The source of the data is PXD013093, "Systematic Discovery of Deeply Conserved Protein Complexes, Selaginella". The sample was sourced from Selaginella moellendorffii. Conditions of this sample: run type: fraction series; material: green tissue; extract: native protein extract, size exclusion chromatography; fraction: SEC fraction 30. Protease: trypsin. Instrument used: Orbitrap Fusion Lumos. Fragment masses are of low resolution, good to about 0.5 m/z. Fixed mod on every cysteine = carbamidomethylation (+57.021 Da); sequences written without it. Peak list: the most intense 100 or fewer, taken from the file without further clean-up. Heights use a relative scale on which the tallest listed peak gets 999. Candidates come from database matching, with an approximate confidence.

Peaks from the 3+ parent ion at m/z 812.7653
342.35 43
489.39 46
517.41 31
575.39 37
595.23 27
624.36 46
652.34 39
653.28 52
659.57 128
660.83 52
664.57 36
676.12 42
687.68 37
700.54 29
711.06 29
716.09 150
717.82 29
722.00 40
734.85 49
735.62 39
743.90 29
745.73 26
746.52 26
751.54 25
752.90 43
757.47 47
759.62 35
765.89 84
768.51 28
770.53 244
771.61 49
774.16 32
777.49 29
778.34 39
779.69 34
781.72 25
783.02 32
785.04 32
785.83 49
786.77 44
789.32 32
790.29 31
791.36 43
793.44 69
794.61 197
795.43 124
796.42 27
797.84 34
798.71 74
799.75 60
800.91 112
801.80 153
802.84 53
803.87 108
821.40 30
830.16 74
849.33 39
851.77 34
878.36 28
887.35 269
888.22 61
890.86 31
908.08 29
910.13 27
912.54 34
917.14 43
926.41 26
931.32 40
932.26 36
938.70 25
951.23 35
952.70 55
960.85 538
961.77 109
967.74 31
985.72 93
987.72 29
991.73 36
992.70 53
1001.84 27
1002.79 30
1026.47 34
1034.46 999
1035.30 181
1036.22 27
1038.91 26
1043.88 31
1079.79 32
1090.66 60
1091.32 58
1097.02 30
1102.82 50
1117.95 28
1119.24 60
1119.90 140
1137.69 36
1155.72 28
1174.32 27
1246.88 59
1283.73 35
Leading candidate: GAAGLFFNEVLAPYLGIPKDESK
Chance of being right: 99%
Modifications: none
Calculated monoisotopic mass: 2435.2737 Da
Mass error: +0.2 ppm
Explained intensity: 37%
Backbone bonds with an ion: 8 of 22
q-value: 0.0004
Neutral mass: 2435.274 Da
Ion assignments: 1246.88 -> y11, 659.57 -> y12++, 716.09 -> y13++, 765.89 -> y14++, 887.35 -> y16++, 960.85 -> y17++, 1034.46 -> y18++, 770.53 -> y21+++, 517.41 -> b6, 664.57 -> b7